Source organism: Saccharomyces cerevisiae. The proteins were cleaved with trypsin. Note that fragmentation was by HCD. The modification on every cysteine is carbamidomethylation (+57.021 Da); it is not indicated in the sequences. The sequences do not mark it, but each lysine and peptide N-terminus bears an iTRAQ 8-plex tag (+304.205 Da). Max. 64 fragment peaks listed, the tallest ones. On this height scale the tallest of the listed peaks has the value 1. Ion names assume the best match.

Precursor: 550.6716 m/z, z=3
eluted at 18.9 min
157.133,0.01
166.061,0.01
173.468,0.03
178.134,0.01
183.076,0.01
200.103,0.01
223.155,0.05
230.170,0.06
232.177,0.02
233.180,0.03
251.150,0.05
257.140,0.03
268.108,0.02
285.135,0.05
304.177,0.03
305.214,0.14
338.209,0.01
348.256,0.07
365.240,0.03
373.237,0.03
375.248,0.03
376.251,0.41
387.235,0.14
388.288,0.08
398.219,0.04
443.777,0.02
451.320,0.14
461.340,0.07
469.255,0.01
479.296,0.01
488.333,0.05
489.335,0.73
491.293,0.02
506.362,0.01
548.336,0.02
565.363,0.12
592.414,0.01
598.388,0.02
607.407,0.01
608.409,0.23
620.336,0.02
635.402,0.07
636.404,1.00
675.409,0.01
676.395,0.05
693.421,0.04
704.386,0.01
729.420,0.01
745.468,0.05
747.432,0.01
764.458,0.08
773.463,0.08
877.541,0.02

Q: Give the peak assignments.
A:
451.320	y1 +K
565.363	y2 +N
693.421	y3 +Q
764.458	y4 +A
877.541	y5 +L
376.251	b1 +A
489.335	b2 +L
636.404	b3 +F
773.463	b4 +H
387.235	b4++
443.777	b5++ +L
479.296	b6++ +A
548.336	y2-NH3
675.409	y3-H2O
676.395	y3-NH3
747.432	y4-NH3
348.256	a1
461.340	a2
608.409	a3
745.468	a4
200.103	internal AQ
223.155	internal HL-CO
251.150	internal HL
257.140	internal FH-CO
285.135	internal FH
398.219	internal LFH
469.255	internal FHLA
305.214	tag ion

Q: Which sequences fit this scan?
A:
1) ALFHLAQNK, probability 99%

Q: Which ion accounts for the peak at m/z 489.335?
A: Identity of m/z 489.335: b2 - the first 2 residues (AL), charge 1+.

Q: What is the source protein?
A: Ran GTPase-activating protein 1 (RNA1, P11745), residues 159 to 167.

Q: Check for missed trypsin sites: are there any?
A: No missed sites.

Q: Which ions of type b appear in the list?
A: b1, b2, b3, b4, b5 and b6.